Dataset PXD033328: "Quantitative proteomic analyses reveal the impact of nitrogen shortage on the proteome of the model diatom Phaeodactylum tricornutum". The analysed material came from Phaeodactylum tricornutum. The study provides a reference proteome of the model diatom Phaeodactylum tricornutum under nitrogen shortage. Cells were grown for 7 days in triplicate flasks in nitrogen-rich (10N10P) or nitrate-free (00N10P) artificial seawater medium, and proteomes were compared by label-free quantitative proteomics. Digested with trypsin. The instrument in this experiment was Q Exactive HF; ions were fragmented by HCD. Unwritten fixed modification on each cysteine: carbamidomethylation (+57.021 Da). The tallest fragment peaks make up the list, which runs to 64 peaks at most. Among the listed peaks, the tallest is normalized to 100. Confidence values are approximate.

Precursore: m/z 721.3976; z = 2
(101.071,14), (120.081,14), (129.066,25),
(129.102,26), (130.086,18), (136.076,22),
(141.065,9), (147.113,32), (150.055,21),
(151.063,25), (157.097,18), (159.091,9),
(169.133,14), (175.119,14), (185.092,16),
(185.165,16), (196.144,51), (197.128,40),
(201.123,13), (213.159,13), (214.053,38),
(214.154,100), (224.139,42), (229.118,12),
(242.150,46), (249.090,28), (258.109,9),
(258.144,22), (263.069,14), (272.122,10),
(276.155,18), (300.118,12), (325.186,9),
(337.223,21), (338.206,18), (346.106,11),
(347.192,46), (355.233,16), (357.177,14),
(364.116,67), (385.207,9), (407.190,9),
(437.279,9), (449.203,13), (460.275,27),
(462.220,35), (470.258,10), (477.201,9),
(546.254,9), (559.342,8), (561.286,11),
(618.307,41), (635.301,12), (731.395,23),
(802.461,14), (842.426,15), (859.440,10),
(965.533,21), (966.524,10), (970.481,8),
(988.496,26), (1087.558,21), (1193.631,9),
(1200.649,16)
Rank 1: QIIVEQLGVDAEK
Match confidence: confident
Could also be: none
Calculated mass: 1440.7824 Da
Precursor error: -1.2 ppm
Intensity explained: 57%
Cleavages seen: 11 of 12
Protein match: Acyl carrier protein (PTTT1_LOCUS28908, A0A8J9SYI6)
Neutral mass: 1440.781 Da
Order not shown by the fragments: Q1-I2
Ion assignments:
214.154  a2
242.150  b2
347.192  y3
224.139  b2-H2O
618.307  y6
462.220  y4
147.113  y1
988.496  y9
129.102  y1-H2O
731.395  y7
258.144  y2-H2O
1087.558  y10
337.223  b3-H2O
338.206  b3-NH3
276.155  y2
130.086  y1-NH3
157.097  internal GV
185.165  internal IV-CO
355.233  b3
1200.649  y11
842.426  y8-NH3
101.071  a1
357.177  internal VEQ
213.159  internal IV
201.123  internal VE-CO
229.118  internal VE
561.286  y5
272.122  internal GVD
470.258  internal IVEQ
859.440  y8
437.279  b4-NH3
385.207  internal LGVD
258.109  internal EQ
970.481  y9-H2O
Apparently also in the isolation window: TM(ox)DIYTAAVLAEK [z=2] - b2 249.090, b3 364.116, y4 460.275, b4 477.201, y5 559.342, y8 802.461, y9 965.533